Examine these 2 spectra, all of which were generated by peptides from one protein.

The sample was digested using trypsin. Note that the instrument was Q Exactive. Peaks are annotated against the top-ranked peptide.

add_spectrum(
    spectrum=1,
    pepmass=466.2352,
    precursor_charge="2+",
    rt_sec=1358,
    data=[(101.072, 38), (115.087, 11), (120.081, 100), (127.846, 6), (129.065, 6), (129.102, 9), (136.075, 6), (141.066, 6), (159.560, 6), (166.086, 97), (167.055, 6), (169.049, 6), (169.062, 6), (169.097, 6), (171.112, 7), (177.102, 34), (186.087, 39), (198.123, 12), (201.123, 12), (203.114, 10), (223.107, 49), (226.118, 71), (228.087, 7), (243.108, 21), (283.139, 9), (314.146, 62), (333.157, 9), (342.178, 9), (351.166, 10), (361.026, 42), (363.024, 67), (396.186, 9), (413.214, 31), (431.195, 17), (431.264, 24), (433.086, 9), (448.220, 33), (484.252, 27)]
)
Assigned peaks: 166.086 (y1); 223.107 (y2); 351.166 (y3); 448.220 (y4); 186.087 (b2); 314.146 (b3); 413.214 (b4); 484.252 (b5); 333.157 (y3-18); 431.195 (y4-17); 169.062 (b2-17); 396.186 (b4-17); 169.097 (internal-AP); 171.112 (internal-VA); 198.123 (internal-PQ-28); 226.118 (internal-PQ); 243.108 (internal-NQ); 283.139 (internal-PQG); 342.178 (internal-NQV); 101.072 (imm(Q)); 120.081 (imm(F))
Match: ANQVAPQGF
Estimated probability: 0.99
Alternative assignments: -

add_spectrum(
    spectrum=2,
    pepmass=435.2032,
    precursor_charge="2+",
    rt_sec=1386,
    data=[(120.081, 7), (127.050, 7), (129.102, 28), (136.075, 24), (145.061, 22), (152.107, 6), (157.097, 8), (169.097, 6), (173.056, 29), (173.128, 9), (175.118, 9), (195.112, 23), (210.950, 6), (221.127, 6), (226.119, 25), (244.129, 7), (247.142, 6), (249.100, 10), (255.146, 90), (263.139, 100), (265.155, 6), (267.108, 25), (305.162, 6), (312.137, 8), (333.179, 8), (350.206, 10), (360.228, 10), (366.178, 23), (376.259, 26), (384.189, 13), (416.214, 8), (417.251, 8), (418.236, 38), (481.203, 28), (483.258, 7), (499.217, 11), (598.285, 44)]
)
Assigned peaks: 255.146 (y2); 384.189 (y3); 483.258 (y4); 598.285 (y5); 173.056 (b2); 366.178 (y3-18); 145.061 (a2); 244.129 (a3); 481.203 (internal-DVEH)
Match: DGVDVEHV
Estimated probability: 0.99
Alternative assignments: -

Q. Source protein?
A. Uncharacterized protein (AFUA_4G09310, Q4WPH8, Aspergillus fumigatus).

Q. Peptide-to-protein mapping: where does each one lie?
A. DGVDVEHV (197-204), ANQVAPQGF (216-224).

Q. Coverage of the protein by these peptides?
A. 17/224 residues (8%).